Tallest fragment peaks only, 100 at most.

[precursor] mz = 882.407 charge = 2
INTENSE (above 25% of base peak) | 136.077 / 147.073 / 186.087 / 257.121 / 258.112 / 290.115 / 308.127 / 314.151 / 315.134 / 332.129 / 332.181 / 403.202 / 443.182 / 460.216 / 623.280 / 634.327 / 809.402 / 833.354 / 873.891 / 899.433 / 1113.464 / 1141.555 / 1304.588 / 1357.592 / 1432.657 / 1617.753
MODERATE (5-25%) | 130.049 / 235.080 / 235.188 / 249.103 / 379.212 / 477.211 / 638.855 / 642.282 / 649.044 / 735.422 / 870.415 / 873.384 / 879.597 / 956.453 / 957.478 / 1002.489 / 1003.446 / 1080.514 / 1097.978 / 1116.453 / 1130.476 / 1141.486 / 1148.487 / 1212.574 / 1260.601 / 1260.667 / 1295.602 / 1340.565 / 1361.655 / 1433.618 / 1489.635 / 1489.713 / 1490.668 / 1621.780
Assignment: GSYVQVQHGGQYGAGQQ, probability 0.99
Calculated monoisotopic mass: 1762.8023 Da
Cleavages seen: 8 of 16
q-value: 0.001
Peptide ends: one end was not made by the enzyme
Peak annotations:
ion	m/z
y5	460.216
y6	623.280
y11	1130.476
b3	308.127
b6	634.327
b8	899.433
b9	956.453
b11	1141.555
b12	1304.588
b14	1432.657
b16	1617.753
y1-17	130.049
y2-17	258.112
y3-17	315.134
y5-17	443.182
y11-17	1113.464
b3-18	290.115
p-17^2	873.891
internal GQ	186.087
imm Y	136.077

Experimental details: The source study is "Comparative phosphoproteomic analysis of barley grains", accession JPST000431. The study asks how abscisic acid signalling through protein phosphorylation changes during after-ripening, when barley seed dormancy is lost. Phosphoproteomes of embryos from barley grains were compared. Experimental condition: organism: Hordeum vulgare; material: seed embryo; extract: phosphopeptide enrichment (HAMMOC). Proteolysis was carried out with trypsin. Run on TripleTOF 5600.